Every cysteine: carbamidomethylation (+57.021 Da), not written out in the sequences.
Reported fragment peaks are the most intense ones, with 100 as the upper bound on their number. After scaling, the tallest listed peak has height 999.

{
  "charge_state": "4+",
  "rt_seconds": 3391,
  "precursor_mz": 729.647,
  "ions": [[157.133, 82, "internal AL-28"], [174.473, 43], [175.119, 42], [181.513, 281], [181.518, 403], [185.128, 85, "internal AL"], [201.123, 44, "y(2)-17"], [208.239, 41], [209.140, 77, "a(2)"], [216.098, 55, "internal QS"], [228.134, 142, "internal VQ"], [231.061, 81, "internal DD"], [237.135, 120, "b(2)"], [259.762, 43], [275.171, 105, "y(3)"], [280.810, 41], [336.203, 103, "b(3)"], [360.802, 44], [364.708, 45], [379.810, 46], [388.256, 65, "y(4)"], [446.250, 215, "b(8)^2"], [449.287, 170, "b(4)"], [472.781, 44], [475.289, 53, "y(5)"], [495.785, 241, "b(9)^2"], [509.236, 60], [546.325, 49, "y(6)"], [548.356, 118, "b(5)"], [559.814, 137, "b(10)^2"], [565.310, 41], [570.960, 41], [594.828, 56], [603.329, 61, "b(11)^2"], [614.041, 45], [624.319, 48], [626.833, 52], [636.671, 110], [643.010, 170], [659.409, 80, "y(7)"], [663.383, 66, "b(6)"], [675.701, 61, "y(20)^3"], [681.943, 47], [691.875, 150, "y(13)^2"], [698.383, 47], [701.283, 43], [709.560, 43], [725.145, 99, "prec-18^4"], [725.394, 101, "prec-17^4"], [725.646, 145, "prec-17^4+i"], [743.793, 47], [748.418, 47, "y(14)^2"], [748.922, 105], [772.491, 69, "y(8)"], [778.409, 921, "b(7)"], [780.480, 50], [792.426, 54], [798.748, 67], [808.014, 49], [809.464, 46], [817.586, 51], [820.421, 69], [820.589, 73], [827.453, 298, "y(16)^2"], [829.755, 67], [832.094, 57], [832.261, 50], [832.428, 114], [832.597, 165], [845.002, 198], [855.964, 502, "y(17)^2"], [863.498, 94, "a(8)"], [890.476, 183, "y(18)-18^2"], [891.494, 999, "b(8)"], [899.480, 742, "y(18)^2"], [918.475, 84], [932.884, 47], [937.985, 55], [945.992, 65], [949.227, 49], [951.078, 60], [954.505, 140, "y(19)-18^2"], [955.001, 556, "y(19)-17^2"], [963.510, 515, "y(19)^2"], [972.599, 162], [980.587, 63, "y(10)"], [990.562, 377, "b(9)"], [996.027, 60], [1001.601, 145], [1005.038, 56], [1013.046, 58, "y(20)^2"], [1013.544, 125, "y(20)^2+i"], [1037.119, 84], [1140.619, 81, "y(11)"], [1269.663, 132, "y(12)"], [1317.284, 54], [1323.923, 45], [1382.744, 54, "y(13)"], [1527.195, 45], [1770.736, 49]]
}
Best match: HVVIVDDLVQSGGTLIECHALLASLGAK
Certainty: 0.99
Also possible: none
Intensity explained: 67% | Cleavages seen: 22 of 27 | Protein match: ribose-phosphate diphosphokinase (CHLRE_09g394550v5, A0A2K3DD97) | Species: Chlamydomonas reinhardtii | Neutral mass: 2914.559 Da | Order taken from the database: H1-V2, G13-T14, H19-A20, G26-K28

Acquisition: The analysed material came from Chlamydomonas reinhardtii. Experimental condition: strain: CC-4422 (dhc1b-3, mt+); genotype: dhc1b-3 temperature-sensitive dynein-2 heavy chain mutant; material: cilia; treatment: 34 °C for 10 hours, in situ DSSO cross-linking; medium: Tris-acetate-phosphate (TAP); extract: DSSO cross-linked peptides, size exclusion chromatography fraction; fraction: SEC B2. The protein sample was treated with trypsin for digestion. Tandem mass spectra were obtained on Orbitrap Eclipse.